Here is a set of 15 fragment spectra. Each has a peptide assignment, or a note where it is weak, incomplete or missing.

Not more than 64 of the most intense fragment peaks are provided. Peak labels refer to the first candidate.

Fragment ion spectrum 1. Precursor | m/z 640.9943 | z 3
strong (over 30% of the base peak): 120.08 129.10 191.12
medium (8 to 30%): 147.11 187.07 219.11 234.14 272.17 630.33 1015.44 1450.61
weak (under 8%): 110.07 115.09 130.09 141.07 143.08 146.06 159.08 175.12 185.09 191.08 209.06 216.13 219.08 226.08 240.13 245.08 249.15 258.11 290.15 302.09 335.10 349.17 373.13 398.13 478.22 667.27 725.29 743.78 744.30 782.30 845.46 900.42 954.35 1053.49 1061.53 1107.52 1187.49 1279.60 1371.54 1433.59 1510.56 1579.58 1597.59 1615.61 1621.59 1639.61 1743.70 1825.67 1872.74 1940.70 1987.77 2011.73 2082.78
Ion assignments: nothing assigned
Interpretation: no confident match
Measured neutral mass: 1919.961 Da

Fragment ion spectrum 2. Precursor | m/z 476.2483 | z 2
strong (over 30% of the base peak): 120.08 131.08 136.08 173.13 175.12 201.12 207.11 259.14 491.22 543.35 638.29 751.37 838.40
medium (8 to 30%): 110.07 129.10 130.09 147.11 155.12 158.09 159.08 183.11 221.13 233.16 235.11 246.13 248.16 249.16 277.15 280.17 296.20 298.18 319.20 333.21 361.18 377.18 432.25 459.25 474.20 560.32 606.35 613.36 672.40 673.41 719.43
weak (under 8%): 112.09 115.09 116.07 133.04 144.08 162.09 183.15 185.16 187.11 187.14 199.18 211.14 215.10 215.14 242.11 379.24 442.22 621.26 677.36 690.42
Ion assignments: 112.09 is imm. R-NH3, 120.08 is imm. F, 158.09 is y1-NH3, 173.13 is a2, 175.12 is y1, 183.11 is b2-H2O, 201.12 is b2, 296.20 is b3-H2O, 377.18 is y3, 474.20 is y4-NH3, 491.22 is y4, 621.26 is y5-NH3, 638.29 is y5, 751.37 is y6, 838.40 is y7
Interpretation: LSLFNSDR
Conf.: confident
PTMs: none; Calculated mass: 950.4821 Da; Error: -0.1 ppm; Bond coverage: 6 of 7; Measured neutral mass: 950.482 Da

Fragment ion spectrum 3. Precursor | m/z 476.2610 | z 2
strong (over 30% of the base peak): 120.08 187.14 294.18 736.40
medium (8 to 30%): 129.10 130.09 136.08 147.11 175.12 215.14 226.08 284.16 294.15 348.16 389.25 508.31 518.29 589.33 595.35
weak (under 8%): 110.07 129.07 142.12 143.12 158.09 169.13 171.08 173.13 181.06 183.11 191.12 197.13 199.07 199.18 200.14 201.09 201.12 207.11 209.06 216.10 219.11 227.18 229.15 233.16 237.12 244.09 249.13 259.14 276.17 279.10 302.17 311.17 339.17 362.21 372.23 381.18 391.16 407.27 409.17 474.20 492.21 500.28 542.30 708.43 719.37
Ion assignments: 120.08 is imm. F, 129.10 is y1-H2O, 130.09 is y1-NH3, 147.11 is y1, 216.10 is a2, 226.08 is b2-H2O, 244.09 is b2, 276.17 is y2-H2O, 284.16 is int(LST-H2O), 294.18 is y2, 302.17 is int(LST), 339.17 is b3-H2O, 362.21 is int(TLF), 407.27 is y3, 508.31 is y4, 595.35 is y5, 708.43 is y6
Interpretation: ENLSTLFK
Conf.: probable
PTMs: none; Calculated mass: 950.5073 Da; Error: +0.2 ppm; Bond coverage: 6 of 7; Measured neutral mass: 950.507 Da

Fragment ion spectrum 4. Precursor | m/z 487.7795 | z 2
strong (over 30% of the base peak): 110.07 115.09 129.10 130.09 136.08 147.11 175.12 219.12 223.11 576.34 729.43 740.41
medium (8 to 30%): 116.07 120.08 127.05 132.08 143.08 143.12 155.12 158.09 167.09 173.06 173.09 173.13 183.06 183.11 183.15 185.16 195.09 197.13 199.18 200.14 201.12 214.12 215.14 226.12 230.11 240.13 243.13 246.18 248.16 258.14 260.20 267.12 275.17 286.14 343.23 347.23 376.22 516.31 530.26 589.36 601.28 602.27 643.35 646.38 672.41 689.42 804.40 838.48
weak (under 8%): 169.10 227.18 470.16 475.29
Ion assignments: 129.10 is y1-H2O, 130.09 is y1-NH3, 147.11 is y1, 173.06 is b2, 258.14 is a3, 275.17 is y2, 286.14 is b3, 376.22 is y3, 475.29 is y4, 576.34 is y5, 689.42 is y6
Interpretation: GDIITVTQK
Conf.: confident
PTMs: none; Calculated mass: 973.5444 Da; Error: +0.0 ppm; Bond coverage: 7 of 8; Measured neutral mass: 973.544 Da

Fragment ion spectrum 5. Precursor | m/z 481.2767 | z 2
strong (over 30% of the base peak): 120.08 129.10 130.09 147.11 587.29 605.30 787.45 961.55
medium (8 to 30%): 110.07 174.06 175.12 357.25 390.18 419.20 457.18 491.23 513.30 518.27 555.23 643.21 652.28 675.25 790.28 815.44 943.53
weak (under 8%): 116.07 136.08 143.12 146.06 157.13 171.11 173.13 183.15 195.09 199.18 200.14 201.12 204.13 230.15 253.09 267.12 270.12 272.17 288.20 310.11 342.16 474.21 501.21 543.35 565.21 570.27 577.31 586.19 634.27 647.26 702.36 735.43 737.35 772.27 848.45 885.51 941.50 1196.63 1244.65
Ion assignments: 120.08 is imm. F, 129.10 is y1-H2O, 130.09 is y1-NH3, 147.11 is y1, 357.25 is y3, 419.20 is b3, 518.27 is b4, 543.35 is y5, 577.31 is a5, 587.29 is b5-H2O, 605.30 is b5, 702.36 is b6, 787.45 is a7, 815.44 is b7, 961.55 is prec
Interpretation: RFDVSPIK
Conf.: likely
Measured neutral mass: 960.539 Da

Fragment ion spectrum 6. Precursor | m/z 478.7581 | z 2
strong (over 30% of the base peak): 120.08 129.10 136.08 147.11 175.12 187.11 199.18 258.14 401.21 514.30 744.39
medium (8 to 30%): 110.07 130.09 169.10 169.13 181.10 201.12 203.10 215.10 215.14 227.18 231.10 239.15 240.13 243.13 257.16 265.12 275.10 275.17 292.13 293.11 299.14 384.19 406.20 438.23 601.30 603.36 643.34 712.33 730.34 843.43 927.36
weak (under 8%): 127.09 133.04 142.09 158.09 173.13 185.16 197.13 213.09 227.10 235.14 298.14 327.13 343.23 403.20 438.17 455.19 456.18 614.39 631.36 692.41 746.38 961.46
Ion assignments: 129.10 is y1-H2O, 130.09 is y1-NH3, 136.08 is imm. Y, 147.11 is y1, 199.18 is a2, 227.18 is b2, 257.16 is y2-H2O, 258.14 is y2-NH3, 275.17 is y2, 406.20 is int(LEY), 438.17 is int(EYY-H2O), 438.23 is y3, 455.19 is int(YYQ), 456.18 is int(EYY), 601.30 is y4, 712.33 is y5-H2O, 730.34 is y5, 843.43 is y6
Interpretation: ILEYYQK
Conf.: probable
PTMs: none; Calculated mass: 955.5015 Da; Error: +0.2 ppm; Bond coverage: 6 of 6; Measured neutral mass: 955.502 Da

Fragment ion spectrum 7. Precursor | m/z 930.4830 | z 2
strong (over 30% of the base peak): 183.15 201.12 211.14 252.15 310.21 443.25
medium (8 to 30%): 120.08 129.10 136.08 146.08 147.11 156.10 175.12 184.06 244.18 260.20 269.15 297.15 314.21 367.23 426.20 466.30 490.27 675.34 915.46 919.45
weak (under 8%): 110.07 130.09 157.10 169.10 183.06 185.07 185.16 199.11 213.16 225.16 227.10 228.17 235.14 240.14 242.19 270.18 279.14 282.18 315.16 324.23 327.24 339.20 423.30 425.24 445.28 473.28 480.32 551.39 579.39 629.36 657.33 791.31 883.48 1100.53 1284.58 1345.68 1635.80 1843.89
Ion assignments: nothing assigned
Interpretation: unknown
Measured neutral mass: 1858.951 Da

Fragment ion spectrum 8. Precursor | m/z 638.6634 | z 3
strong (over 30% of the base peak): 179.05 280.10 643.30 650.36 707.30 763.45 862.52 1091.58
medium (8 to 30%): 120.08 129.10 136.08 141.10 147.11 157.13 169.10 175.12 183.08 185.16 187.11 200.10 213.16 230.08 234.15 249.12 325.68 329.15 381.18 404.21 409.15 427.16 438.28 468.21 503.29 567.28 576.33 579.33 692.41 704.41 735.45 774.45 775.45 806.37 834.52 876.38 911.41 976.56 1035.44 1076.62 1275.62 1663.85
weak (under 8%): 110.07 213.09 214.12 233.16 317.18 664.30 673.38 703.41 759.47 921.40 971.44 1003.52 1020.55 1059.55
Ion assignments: nothing assigned
Interpretation: unknown
Measured neutral mass: 1912.968 Da

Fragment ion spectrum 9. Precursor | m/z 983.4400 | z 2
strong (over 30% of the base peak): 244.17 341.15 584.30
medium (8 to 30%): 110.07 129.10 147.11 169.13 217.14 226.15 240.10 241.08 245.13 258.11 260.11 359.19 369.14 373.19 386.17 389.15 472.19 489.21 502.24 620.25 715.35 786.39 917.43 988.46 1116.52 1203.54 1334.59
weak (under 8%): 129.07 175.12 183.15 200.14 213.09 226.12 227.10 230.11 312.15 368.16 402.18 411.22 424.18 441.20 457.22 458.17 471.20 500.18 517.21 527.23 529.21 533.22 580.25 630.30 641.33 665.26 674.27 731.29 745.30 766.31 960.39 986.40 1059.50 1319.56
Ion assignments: 129.10 is y1-H2O, 147.11 is y1, 226.15 is y2-H2O, 230.11 is a3, 240.10 is b3-H2O, 244.17 is y2, 258.11 is b3, 368.16 is b5-H2O, 386.17 is b5
Interpretation: EGAAGAGSDDPEAAPEPAEPK
Conf.: possible
Measured neutral mass: 1964.865 Da

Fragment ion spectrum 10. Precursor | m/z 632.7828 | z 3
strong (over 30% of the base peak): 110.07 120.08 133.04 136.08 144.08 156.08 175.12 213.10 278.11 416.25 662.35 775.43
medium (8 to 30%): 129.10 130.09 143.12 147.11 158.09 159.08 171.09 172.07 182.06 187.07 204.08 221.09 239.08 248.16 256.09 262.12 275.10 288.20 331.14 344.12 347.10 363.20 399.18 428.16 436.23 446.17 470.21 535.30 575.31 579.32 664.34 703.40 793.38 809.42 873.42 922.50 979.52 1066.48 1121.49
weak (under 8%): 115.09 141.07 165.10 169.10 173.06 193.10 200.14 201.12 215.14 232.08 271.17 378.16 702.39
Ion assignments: nothing assigned
Interpretation: no reliable match
Measured neutral mass: 1895.327 Da

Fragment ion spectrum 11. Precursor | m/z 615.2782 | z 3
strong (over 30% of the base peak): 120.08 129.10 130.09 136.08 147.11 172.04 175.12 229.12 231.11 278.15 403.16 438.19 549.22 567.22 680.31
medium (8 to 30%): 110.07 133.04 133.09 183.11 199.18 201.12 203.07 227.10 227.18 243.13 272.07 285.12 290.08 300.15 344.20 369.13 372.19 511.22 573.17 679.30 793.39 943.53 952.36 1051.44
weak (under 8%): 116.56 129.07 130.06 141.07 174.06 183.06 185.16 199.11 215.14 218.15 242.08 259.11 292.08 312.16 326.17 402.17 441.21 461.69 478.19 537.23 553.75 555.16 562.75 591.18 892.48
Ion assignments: 120.08 is imm. F, 129.10 is y1-H2O, 130.09 is y1-NH3, 133.04 is imm. C(cam), 136.08 is imm. Y, 147.11 is y1, 679.30 is y11-NH3++, 793.39 is y6, 952.36 is b7, 1051.44 is b8
Interpretation: [Acetyl]-YYTDYGFVEPC[Carbamidomethyl]LFK
Conf.: unlikely
Measured neutral mass: 1842.813 Da

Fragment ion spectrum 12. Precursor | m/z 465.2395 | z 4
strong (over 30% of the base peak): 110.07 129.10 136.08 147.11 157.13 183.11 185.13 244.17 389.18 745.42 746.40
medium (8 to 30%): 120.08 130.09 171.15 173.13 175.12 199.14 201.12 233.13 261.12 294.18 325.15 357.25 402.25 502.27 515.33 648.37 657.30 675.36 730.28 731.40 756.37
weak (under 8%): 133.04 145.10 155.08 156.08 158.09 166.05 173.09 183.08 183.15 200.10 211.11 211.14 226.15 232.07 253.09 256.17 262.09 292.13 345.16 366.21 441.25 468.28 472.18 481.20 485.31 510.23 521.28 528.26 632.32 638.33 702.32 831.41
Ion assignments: nothing assigned
Interpretation: unassigned
Measured neutral mass: 1856.929 Da

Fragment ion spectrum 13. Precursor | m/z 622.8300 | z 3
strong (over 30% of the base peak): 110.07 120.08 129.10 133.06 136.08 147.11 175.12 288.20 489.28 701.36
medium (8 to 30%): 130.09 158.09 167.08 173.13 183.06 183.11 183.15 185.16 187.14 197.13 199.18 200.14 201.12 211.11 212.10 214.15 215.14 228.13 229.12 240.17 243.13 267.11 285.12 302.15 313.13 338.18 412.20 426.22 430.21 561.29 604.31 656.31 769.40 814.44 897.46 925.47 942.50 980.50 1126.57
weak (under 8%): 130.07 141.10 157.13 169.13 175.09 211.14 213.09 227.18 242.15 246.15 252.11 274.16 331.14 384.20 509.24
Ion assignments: nothing assigned
Interpretation: no confident match
Measured neutral mass: 1865.468 Da

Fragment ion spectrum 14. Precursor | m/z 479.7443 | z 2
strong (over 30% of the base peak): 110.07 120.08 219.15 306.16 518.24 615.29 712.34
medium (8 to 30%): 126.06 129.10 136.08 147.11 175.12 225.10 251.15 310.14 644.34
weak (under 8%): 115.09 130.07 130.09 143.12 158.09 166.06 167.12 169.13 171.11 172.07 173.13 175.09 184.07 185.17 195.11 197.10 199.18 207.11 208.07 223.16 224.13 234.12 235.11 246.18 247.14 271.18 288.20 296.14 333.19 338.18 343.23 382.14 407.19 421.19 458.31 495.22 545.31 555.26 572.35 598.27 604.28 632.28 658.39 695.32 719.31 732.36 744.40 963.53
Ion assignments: 120.08 is imm. F, 158.09 is y1-NH3, 167.12 is int(PP-CO), 175.12 is y1, 195.11 is int(PP), 219.15 is a2, 247.14 is b2, 306.16 is y2, 310.14 is int(PPD), 407.19 is int(PPPD), 421.19 is y3, 518.24 is y4, 598.27 is y5-NH3, 615.29 is y5, 695.32 is y6-NH3, 712.34 is y6
Interpretation: FVPPPDMR
Conf.: confident
PTMs: none; Calculated mass: 957.4742 Da; Error: -0.2 ppm; Bond coverage: 6 of 7; Measured neutral mass: 957.474 Da

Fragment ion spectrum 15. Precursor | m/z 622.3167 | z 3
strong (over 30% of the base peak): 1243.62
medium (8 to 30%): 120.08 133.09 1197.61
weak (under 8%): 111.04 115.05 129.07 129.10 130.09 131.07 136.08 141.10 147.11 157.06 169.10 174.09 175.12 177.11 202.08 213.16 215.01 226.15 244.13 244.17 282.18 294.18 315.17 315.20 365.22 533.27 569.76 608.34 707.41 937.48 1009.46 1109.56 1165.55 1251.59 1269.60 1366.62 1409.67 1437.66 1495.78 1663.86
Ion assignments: nothing assigned
Interpretation: unassigned
Measured neutral mass: 1863.928 Da

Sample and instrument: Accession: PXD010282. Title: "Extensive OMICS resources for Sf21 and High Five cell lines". The study covers Spodoptera frugiperda and Trichoplusia ni. Peptides were generated by digestion with trypsin. Charge deconvolution was applied to those fragments whose charge was readable.